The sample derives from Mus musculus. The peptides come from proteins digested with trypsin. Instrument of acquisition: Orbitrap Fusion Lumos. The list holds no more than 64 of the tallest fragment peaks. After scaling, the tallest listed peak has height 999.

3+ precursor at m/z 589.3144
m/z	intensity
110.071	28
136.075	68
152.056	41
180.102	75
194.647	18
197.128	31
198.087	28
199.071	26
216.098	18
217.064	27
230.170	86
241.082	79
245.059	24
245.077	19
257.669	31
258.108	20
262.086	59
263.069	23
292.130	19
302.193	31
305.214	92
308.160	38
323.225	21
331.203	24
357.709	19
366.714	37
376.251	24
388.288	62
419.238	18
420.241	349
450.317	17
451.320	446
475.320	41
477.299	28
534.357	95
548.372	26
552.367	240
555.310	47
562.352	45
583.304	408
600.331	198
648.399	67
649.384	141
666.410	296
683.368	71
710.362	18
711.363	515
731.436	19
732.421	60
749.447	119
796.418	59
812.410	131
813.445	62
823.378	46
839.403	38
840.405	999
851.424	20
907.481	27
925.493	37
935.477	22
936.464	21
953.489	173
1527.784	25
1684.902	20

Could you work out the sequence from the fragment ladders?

Precursor (3+) at m/z 589.3144: neutral mass 1764.921 Da.

y series read C-terminus first; origin at water plus a proton (19.018):
y1 451.320: +432.302 = K(+304.21)
y2 552.367: +101.047 = T
y3 666.410: +114.043 = N
y4 813.445: +147.035 = M(+15.99)
Gap between the last y ion and the whole peptide (MH+): 952.48 = a gap, left open

Series: b; read from: N-terminus; start: a proton (1.007):
b1 420.241: +419.234 = D with the terminal +304.21
b2 583.304: +163.063 = Y
b3 711.363: +128.059 = Q
b4 840.405: +129.042 = E
b5 953.489: +113.084 = L/I

(+304.21)-DYQELM(+15.99)NTK(+304.21) matches; calculated mass 1764.921 Da. The mass differences alone cannot distinguish L from I.

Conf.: firm
Fragment ions:
136.075 → Imm-Y
198.087 → int. NT-H2O
216.098 → int. NT
258.108 → int. QE
262.086 → int. M(+15.99)N
292.130 → int. YQ
305.214 → tag ion
420.241 → b1
451.320 → y1
534.357 → y2-H2O
552.367 → y2
555.310 → a2
583.304 → b2
648.399 → y3-H2O
649.384 → y3-NH3
666.410 → y3
683.368 → a3
711.363 → b3
749.447 → y4-CH4SO
796.418 → y4-NH3
812.410 → a4
813.445 → y4
823.378 → b4-NH3
840.405 → b4
925.493 → a5
935.477 → b5-H2O
936.464 → b5-NH3
953.489 → b5